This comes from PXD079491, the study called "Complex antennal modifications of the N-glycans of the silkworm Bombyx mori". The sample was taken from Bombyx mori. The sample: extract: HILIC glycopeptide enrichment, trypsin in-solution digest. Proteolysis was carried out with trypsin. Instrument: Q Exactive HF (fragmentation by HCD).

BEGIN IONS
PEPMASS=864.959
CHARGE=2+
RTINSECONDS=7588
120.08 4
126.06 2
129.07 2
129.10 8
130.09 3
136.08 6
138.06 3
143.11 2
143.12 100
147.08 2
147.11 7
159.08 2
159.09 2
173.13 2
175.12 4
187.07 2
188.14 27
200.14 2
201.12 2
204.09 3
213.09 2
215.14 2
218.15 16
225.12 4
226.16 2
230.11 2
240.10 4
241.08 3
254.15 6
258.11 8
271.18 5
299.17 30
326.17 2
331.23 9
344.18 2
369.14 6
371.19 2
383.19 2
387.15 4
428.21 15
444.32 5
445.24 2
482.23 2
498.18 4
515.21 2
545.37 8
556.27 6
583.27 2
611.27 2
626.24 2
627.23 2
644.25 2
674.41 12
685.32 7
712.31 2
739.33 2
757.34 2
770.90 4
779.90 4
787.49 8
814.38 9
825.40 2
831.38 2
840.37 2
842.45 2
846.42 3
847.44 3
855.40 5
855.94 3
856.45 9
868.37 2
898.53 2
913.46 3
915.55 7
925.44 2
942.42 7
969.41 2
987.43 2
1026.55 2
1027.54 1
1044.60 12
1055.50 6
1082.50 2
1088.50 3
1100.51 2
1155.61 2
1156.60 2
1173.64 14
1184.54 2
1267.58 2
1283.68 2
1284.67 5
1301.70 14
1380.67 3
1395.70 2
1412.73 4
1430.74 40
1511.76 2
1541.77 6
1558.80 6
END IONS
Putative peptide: [+57.0215]-IQEQEEQIETLIAK
Confidence: 70%
Lower-ranked matches: something else 30%
Observed mass: 1727.903 Da
What each peak is: 129.10 y1-H2O | 130.09 y1-NH3 | 143.12 a1 | 147.11 y1 | 200.14 y2-H2O | 201.12 y2-NH3 | 215.14 internal TL | 218.15 y2 | 230.11 internal QE-CO | 240.10 internal QE-H2O | 258.11 internal QE | 271.18 a2 | 299.17 b2 | 326.17 internal IET-H2O | 331.23 y3 | 344.18 internal IET | 369.14 internal EQE-H2O | 371.19 internal EQI | 387.15 internal EQE | 428.21 b3 | 444.32 y4 | 515.21 internal QEQE | 545.37 y5 | 556.27 b4 | 674.41 y6 | 685.32 b5 | 770.90 y13-H2O²⁺ | 779.90 y13²⁺ | 787.49 y7 | 855.94 p-H2O²⁺ | 856.45 p-NH3²⁺ | 898.53 y8-NH3 | 915.55 y8 | 942.42 b7 | 1044.60 y9 | 1055.50 b8 | 1173.64 y10 | 1184.54 b9 | 1267.58 b10-H2O | 1283.68 y11-H2O | 1284.67 y11-NH3 | 1301.70 y11 | 1380.67 b11-H2O | 1412.73 y12-H2O | 1430.74 y12 | 1511.76 b12 | 1541.77 y13-NH3 | 1558.80 y13